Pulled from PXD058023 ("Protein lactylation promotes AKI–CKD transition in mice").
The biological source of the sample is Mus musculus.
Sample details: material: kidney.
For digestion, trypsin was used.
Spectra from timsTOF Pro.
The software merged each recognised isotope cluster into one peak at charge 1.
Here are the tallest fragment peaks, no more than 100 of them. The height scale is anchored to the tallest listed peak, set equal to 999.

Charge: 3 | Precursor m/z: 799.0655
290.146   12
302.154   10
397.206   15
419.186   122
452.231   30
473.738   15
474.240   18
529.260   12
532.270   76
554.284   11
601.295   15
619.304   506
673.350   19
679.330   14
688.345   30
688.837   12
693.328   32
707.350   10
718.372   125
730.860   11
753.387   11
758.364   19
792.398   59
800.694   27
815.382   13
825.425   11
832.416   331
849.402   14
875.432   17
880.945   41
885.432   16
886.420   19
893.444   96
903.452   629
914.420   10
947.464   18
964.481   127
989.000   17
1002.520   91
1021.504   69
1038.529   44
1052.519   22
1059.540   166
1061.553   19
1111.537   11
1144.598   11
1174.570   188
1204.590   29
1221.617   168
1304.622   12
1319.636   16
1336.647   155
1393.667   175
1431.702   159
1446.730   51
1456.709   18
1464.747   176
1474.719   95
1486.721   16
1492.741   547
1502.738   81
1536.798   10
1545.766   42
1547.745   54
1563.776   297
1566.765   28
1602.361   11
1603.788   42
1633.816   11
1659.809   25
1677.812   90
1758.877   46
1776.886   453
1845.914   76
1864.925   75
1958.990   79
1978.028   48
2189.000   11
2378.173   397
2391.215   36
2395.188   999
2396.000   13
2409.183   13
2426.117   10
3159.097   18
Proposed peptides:
- HVGDLGNVTAGK(lac)DGVANVSIEDR [highly likely, 90%]
Molecular formula: C99H163N31O38; Calculated mass: 2394.1775 Da; Cleavages seen: 15 of 22; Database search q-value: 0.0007; From protein: Superoxide dismutase [Cu-Zn] (Sod1, P08228); Location: 81-103; Taxon: Mus musculus; Neutral mass: 2394.175 Da; Order not shown by the fragments: H1-N7, D22-R23
Labelled peaks: y2 (290.146), y3 (419.186), y8 2+ (452.231), b10-H2O 2+ (473.738), y4 (532.270), y5-H2O (601.295), y5 (619.304), y12-NH3 2+ (679.330), b7 (693.328), y13-H2O 2+ (707.350), y6 (718.372), b8 (792.398), y7-NH3 (815.382), y7 (832.416), b9-H2O (875.432), y8-H2O (885.432), y8-NH3 (886.420), b9 (893.444), y8 (903.452), b10-NH3 (947.464), b10 (964.481), b20 2+ (989.000), y9 (1002.520), b11 (1021.504), y10 (1059.540), y11 (1174.570), b12-NH3 (1204.590), b12 (1221.617), b13 (1336.647), b14 (1393.667), y13 (1431.702), a15 (1464.747), b15-H2O (1474.719), b15 (1492.741), y14 (1502.738), b16-H2O (1545.766), b16 (1563.776), y15 (1603.788), b17-H2O (1659.809), b17 (1677.812), b18-H2O (1758.877), b18 (1776.886), b19-H2O (1845.914), b20-H2O (1958.990), prec (2395.188)